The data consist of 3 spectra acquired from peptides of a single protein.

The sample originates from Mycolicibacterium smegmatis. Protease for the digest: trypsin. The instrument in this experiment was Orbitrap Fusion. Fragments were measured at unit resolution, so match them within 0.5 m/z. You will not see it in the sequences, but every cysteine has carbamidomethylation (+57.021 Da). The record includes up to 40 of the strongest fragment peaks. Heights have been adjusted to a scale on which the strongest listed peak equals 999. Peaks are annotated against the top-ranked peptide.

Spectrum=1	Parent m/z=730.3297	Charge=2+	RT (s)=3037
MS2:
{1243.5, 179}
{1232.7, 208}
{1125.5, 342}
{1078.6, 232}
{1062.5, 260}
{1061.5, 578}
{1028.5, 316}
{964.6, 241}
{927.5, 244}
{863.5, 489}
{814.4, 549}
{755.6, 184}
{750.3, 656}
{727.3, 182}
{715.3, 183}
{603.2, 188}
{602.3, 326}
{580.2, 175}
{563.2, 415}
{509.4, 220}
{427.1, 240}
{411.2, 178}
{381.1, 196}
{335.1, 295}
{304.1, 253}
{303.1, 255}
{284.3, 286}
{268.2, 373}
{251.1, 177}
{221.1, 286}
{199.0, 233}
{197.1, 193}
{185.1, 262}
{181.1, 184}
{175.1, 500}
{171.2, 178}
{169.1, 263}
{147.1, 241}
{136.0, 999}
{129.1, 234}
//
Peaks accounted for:
m/z 175.1: y1
m/z 304.1: y2
m/z 580.2: y4
m/z 727.3: y5
m/z 814.4: y6
m/z 927.5: y7
m/z 1028.5: y8
m/z 1125.5: y9
m/z 221.1: b2
m/z 335.1: b3
m/z 715.3: b7-H2O
m/z 563.2: y9 2+ or y4-NH3
Call: YGNPTISM(ox)FEER
Reliability: 0.99

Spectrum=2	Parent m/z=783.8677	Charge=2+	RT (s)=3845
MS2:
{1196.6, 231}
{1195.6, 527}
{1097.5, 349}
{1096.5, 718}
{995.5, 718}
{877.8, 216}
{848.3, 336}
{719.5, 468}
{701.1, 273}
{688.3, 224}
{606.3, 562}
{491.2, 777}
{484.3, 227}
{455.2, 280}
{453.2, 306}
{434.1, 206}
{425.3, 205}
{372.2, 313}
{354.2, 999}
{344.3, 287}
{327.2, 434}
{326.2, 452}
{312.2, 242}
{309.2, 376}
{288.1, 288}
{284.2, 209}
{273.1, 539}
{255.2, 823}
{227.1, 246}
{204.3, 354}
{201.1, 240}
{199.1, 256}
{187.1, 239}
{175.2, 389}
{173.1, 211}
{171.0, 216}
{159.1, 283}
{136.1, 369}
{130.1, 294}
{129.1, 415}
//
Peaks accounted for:
m/z 204.3: y2
m/z 434.1: y4
m/z 491.2: y5
m/z 606.3: y6
m/z 848.3: y8
m/z 995.5: y9
m/z 1096.5: y10
m/z 1195.6: y11
m/z 273.1: b4
m/z 372.2: b5
m/z 129.1: y1-H2O
m/z 187.1: y2-NH3
m/z 255.2: b4-H2O
m/z 354.2: b5-H2O
m/z 453.2: b6-H2O
m/z 344.3: a5
m/z 719.5: y7 or b8
m/z 1097.5: y10 isotope
m/z 1196.6: y11 isotope
Call: GGGTVVTFELDGDDGK
Reliability: 0.99

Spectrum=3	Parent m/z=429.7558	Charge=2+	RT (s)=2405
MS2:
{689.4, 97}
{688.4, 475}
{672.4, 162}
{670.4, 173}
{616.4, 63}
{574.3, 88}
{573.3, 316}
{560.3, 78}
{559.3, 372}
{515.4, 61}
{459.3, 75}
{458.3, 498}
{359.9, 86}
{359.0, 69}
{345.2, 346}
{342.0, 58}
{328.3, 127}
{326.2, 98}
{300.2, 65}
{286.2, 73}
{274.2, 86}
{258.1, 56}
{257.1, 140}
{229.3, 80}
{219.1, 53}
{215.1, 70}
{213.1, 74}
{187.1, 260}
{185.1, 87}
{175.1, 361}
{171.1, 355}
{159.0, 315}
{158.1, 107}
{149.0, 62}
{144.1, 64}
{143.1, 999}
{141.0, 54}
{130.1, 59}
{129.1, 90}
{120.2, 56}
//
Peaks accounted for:
m/z 175.1: y1
m/z 274.2: y2
m/z 345.2: y3
m/z 458.3: y4
m/z 559.3: y5
m/z 688.4: y6
m/z 171.1: b2
m/z 300.2: b3
m/z 158.1: y1-NH3
m/z 257.1: y2-NH3
m/z 328.3: y3-NH3
m/z 670.4: y6-H2O
m/z 143.1: a2
m/z 459.3: y4 isotope
m/z 560.3: y5 isotope
m/z 689.4: y6 isotope
Call: GLETLAVR
Reliability: 0.99

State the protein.
O-succinylhomoserine sulfhydrylase (metZ, I7FEA6).

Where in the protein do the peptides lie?
YGNPTISMFEER (71-82), GLETLAVR (266-273), GGGTVVTFELDGDDGK (317-332).

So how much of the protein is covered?
36 out of 405 residues (9%).